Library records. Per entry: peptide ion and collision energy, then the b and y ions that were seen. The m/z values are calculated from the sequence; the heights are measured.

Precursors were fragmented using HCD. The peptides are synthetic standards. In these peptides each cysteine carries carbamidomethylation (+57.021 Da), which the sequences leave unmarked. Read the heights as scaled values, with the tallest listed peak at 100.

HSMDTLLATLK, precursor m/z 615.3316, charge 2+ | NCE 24
1092.597, 100% y10+
1005.565, 77% y9+
225.098, 72% b2+
147.113, 28% y1+
874.524, 23% y8+
260.197, 22% y2+
361.245, 16% y3+
970.466, 16% b9+
432.282, 15% y4+
798.381, 15% b7+
685.297, 14% b6+
759.497, 14% y7+
869.419, 14% b8+
435.213, 12% b8++
485.737, 12% b9++
471.166, 10% b4+
1083.550, 9% b10+
356.139, 6% b3+
399.694, 6% b7++
545.366, 5% y5+
572.213, 4% b5+

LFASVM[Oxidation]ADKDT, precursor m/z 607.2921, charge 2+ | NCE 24
953.424, 100% y9+
261.160, 81% b2+
882.387, 42% y8+
547.763, 31% b10++
696.287, 30% y6+
120.066, 24% y1+
332.197, 23% b3+
795.355, 17% y7+
549.251, 15% y5+
1100.493, 15% y10+
477.216, 13% y9++
550.750, 13% y10++
235.092, 11% y2+
1094.519, 11% b10+
363.187, 7% y3+
478.214, 6% y4+
665.333, 6% b6+
979.492, 6% b9+
419.229, 5% b4+
851.397, 5% b8+
398.181, 4% y7++

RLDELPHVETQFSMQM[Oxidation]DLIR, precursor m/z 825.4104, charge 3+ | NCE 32
431.233, 100% b7++
627.346, 72% b5+
545.288, 53% b9++
480.767, 27% b8++
861.458, 23% b7+
514.262, 22% b4+
659.841, 22% b11++
1009.481, 22% y8+
595.812, 16% b10++
175.119, 14% y1+
401.287, 14% y3+
1156.549, 14% y9+
385.219, 12% b3+
724.399, 12% b6+
733.375, 11% b12++
1385.655, 11% y11+
922.448, 8% y7+
960.526, 8% b8+
791.408, 6% y6+
1514.698, 6% y12+
362.703, 5% b6++
288.203, 3% y2+
663.349, 3% y5+
776.891, 3% b13++
924.443, 3% y15++
1089.569, 3% b9+
1284.608, 3% y10+
516.314, 2% y4+

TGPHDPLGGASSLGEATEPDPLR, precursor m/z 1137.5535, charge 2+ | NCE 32
385.256, 100% y3+
508.215, 100% b5+
1766.892, 45% y18+
393.188, 22% b4+
597.336, 22% y5+
1556.755, 14% y16+
718.352, 12% b7+
1058.519, 12% y21++
175.119, 10% y1+
1084.527, 9% y10+
898.463, 8% y8+
1371.675, 8% y13+
903.432, 7% b10+
1499.734, 7% y15+
1881.919, 7% y19+
1889.851, 7% b20+
775.373, 6% b8+
1284.643, 5% y12+
726.378, 4% y6+
1442.712, 4% y14+
1677.771, 4% b18+
256.129, 3% b3+
827.426, 3% y7+
832.395, 3% b9+
883.950, 3% y18++
1009.993, 3% y20++
1087.030, 3% y22++
1190.580, 3% b13+
1197.611, 3% y11+
1376.644, 3% b15+
1669.839, 3% y17+
605.268, 2% b6+
990.464, 2% b11+
1027.505, 2% y9+
1077.496, 2% b12+
1447.681, 1% b16+

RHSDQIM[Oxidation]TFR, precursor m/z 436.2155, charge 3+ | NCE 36
496.226, 100% b4+
624.285, 59% b5+
248.617, 41% b4++
423.235, 39% y3+
175.119, 27% y1+
570.270, 27% y4+
294.167, 26% b2+
322.187, 21% y2+
312.646, 20% b5++
147.587, 13% b2++
191.103, 9% b3++
381.199, 7% b3+
406.210, 5% y6++
683.354, 5% y5+
737.369, 5% b6+

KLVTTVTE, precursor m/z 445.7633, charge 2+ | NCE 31
249.108, 100% y2+
148.060, 92% y1+
642.419, 36% b6+
543.350, 29% b5+
341.255, 15% b3+
442.302, 10% b4+
743.466, 9% b7+
242.186, 3% b2+
372.237, 3% b7++
348.177, 2% y3+

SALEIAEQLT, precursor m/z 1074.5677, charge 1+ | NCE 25
842.425, 100% b8+
955.509, 94% b9+
714.367, 62% b7+
401.203, 54% b4+
585.324, 54% b6+
514.287, 50% b5+
674.372, 10% y6+
561.288, 9% y5+
272.160, 7% b3+
361.208, 7% y3+
490.251, 5% y4+
803.415, 3% y7+
233.150, 2% y2+
916.499, 2% y8+

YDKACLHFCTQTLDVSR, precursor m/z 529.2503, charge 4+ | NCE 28
476.246, 100% y4+
361.219, 27% y3+
589.330, 21% y5+
712.808, 15% b11++
262.151, 13% y2+
690.378, 13% y6+
648.779, 11% b10++
763.332, 11% b12++
598.255, 7% b9++
175.119, 5% y1+
509.224, 4% b12+++
279.098, 3% b2+
518.239, 3% b8++
295.169, 2% y5++
444.705, 2% b7++
751.344, 2% b6+
888.403, 2% b7+
1035.472, 2% b8+
238.627, 1% y4++
407.193, 1% b3+
638.260, 1% b5+

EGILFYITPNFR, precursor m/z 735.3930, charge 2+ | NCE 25
910.478, 100% y7+
1057.547, 69% y8+
634.331, 65% y5+
747.415, 62% y6+
300.155, 56% b3+
533.283, 43% y4+
1170.631, 22% y9+
413.239, 18% b4+
560.308, 15% b5+
723.371, 15% b6+
187.071, 12% b2+
836.455, 6% b7+
585.819, 4% y9++
937.503, 4% b8+
175.119, 2% y1+
455.743, 2% y7++
529.277, 2% y8++

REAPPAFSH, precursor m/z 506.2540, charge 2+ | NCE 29
156.077, 100% y1+
856.431, 94% b8+
769.399, 62% b7+
243.109, 54% y2+
622.331, 39% b6+
357.188, 12% b3+
390.177, 10% y3+
655.320, 8% y6+
428.719, 5% b8++
454.241, 5% b4+
276.150, 4% b5++
311.669, 4% b6++
461.214, 4% y4+
558.267, 4% y5+

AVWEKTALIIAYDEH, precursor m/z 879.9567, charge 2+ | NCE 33
156.077, 100% y1+
634.247, 50% y5+
747.331, 37% y6+
400.146, 35% y3+
563.210, 33% y4+
285.119, 32% y2+
1145.584, 32% y10+
357.192, 29% b3+
860.415, 24% y7+
486.235, 22% b4+
1044.536, 17% y9+
1273.679, 17% y11+
715.377, 16% b6+
973.499, 16% y8+
899.499, 14% b8+
1012.583, 13% b9+
171.113, 10% b2+
637.343, 10% y11++
786.414, 10% b7+
1402.721, 9% y12+
794.904, 8% y13++
614.330, 6% b5+
1125.667, 4% b10+
1196.704, 4% b11+
1588.801, 4% y13+
506.795, 3% b9++
844.438, 3% y14++

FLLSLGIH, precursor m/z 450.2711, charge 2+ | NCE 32
156.077, 100% y1+
639.382, 54% y6+
526.298, 35% y5+
261.160, 33% b2+
326.182, 22% y3+
439.266, 20% y4+
269.161, 12% y2+
752.466, 8% y7+